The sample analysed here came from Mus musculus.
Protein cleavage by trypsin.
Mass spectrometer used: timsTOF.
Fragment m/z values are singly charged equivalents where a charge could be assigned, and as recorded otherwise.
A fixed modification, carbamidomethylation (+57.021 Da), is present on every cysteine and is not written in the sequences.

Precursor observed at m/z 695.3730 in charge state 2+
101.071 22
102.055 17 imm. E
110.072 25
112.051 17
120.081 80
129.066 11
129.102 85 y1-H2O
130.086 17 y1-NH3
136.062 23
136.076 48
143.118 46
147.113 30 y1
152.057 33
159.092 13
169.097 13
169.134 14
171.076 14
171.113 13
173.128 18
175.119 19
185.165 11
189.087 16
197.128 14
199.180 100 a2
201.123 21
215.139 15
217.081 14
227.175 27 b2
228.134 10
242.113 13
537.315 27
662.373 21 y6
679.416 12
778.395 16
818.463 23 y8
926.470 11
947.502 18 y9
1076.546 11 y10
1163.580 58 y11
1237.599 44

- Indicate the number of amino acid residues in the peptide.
  Its length is 13 residues.

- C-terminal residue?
  K, lysine.

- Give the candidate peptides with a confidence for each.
  LISEEGVDSLTVK
Confidence: probable

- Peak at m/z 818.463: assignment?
  At m/z 818.463: y8, corresponding to the last 8 residues (GVDSLTVK), charge 1+.

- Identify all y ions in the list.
  y1, y6, y8, y9, y10 and y11.